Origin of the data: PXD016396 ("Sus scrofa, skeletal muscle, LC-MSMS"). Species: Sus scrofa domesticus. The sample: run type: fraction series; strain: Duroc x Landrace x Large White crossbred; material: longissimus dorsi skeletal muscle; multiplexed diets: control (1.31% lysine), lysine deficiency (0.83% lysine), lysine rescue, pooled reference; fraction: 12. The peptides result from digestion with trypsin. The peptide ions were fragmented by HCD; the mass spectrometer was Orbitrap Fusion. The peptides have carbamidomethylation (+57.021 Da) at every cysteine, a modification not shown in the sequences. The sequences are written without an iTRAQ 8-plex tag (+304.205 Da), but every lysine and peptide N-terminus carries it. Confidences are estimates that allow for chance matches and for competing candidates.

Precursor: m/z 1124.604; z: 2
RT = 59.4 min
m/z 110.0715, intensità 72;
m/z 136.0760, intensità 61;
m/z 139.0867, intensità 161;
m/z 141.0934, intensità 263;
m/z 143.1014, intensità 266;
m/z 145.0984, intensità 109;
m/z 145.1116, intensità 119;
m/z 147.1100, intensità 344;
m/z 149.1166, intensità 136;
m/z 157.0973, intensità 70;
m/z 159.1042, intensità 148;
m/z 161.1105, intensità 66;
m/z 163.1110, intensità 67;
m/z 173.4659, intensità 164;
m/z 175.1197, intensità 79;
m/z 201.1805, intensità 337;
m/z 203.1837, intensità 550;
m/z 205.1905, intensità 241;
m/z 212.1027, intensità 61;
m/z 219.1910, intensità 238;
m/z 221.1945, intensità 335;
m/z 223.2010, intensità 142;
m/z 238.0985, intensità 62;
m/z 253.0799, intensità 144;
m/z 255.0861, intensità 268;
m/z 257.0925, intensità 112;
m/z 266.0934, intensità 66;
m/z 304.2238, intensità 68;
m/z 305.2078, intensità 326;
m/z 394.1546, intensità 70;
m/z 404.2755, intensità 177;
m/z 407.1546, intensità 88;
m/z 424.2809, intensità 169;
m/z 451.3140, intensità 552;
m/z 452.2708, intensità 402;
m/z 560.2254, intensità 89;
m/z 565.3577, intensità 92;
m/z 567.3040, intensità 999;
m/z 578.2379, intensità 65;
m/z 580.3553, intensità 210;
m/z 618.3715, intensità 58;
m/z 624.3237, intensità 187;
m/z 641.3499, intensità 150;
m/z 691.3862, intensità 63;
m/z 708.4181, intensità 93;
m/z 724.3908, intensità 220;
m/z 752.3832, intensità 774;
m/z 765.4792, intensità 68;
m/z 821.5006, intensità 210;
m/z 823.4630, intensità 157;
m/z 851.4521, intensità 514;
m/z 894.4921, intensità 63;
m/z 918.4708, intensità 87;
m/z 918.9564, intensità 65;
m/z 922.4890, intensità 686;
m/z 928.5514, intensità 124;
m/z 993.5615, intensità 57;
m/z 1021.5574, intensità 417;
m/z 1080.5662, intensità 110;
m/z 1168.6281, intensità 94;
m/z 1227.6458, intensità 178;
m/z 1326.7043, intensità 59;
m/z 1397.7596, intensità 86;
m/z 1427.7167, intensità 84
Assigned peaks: {"451.3140": "y(1)", "580.3553": "y(2)", "708.4181": "y(3)", "821.5006": "y(4)", "1080.5662": "y(7)", "1227.6458": "y(8)", "1326.7043": "y(9)", "1397.7596": "y(10)", "452.2708": "b(1)", "567.3040": "b(2)", "624.3237": "b(3)", "752.3832": "b(4)", "851.4521": "b(5)", "922.4890": "b(6)", "1021.5574": "b(7)", "1168.6281": "b(8)", "1427.7167": "b(11)", "691.3862": "y(3)-NH3", "424.2809": "a(1)", "724.3908": "a(4)", "823.4630": "a(5)", "894.4921": "a(6)", "993.5615": "a(7)", "407.1546": "internal-FGSD"}
Possible peptides:
#1 FDGQVAVFGSDLQEK (confident, 99%)
Chemical formula: C87[13C]14H158N24[15N]2O31
Matched intensity: 51%
Precursor neutral mass: 2247.193 Da
Residues whose order the peaks leave open: G9-D11